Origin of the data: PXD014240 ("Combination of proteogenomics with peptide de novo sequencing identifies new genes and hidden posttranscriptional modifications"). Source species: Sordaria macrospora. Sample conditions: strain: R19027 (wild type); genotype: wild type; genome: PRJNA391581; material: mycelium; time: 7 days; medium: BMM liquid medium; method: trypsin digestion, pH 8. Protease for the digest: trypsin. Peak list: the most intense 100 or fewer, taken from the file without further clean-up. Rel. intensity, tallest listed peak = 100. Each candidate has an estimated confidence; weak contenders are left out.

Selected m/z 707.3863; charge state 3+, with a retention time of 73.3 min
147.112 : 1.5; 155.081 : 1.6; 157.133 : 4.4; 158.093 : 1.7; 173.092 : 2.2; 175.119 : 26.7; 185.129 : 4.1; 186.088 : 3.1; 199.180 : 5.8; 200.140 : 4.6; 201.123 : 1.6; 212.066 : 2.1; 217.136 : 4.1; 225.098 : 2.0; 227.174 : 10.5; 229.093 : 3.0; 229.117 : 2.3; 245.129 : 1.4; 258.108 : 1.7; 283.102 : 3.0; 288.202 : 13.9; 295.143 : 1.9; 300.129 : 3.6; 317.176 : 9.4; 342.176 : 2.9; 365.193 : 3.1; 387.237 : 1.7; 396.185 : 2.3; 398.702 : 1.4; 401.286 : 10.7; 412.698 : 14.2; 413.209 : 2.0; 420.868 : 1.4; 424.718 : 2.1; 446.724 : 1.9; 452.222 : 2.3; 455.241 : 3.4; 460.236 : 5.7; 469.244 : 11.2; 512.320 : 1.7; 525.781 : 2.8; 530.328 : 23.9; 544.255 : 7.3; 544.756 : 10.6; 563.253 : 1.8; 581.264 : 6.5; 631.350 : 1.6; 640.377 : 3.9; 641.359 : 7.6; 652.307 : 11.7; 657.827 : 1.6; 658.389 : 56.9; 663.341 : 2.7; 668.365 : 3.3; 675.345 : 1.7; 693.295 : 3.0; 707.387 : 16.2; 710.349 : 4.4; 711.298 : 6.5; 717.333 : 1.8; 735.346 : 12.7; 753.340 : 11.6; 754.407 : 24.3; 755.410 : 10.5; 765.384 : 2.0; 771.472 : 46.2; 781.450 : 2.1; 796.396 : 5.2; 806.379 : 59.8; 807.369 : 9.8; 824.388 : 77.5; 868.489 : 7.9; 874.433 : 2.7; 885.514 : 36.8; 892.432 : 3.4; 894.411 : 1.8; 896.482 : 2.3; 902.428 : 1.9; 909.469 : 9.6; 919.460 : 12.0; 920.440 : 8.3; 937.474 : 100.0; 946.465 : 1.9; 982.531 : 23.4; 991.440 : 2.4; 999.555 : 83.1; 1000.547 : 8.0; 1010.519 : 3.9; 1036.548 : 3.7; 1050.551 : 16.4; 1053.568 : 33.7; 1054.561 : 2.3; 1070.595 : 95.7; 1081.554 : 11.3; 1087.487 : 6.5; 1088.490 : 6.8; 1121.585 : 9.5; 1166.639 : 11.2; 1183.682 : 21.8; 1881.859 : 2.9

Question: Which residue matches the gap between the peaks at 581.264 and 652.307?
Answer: The separation is 71.043, consistent with alanine (A) at residue mass 71.037.

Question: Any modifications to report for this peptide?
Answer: No, there is none to report.

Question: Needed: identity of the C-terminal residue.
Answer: Arginine (R).

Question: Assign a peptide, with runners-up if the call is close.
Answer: LNHSEATALIANNLQELIR
Confidence in the match: near certain, 99%

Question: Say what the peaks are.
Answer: 155.081 int(AT-H2O) | 157.133 int(AL-CO) | 158.093 y1-NH3 | 173.092 int(AT) | 175.119 y1 | 185.129 int(AL) | 186.088 int(AN) | 199.180 int(LI-CO) | 200.140 a2 | 225.098 int(HS) | 227.174 int(LI) | 229.093 int(NN) | 258.108 int(QE) | 288.202 y2 | 300.129 int(ANN) | 342.176 int(NNL) | 365.193 b3 | 401.286 y3 | 412.698 b8²⁺ | 452.222 b4 | 460.236 b9-H2O²⁺ | 469.244 b9²⁺ | 512.320 y4-H2O | 525.781 b10²⁺ | 530.328 y4 | 563.253 b5-H2O | 581.264 b5 | 640.377 y5-H2O | 641.359 y5-NH3 | 652.307 b6 | 658.389 y5 | 675.345 b13²⁺ | 707.387 p³⁺ | 735.346 b7-H2O | 771.472 y6 | 796.396 a8 | 806.379 b8-H2O | 807.369 b8-NH3 | 824.388 b8 | 868.489 y7-NH3 | 885.514 y7 | 919.460 b9-H2O | 920.440 b9-NH3 | 937.474 b9 | 982.531 y8-NH3 | 999.555 y8 | 1050.551 b10 | 1053.568 y9-NH3 | 1070.595 y9 | 1121.585 b11 | 1166.639 y10-NH3 | 1183.682 y10

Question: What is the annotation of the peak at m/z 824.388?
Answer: The m/z 824.388 peak is b8, meaning the first 8 residues (LNHSEATA), charge 1+.

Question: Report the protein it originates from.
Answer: Urease (SMACR_02858, A0A8S8ZTU4), residues 30 to 48.

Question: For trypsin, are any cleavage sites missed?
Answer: Count: 0.

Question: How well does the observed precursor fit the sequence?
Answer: A theoretical m/z of 707.3868 puts the error at -0.7 ppm.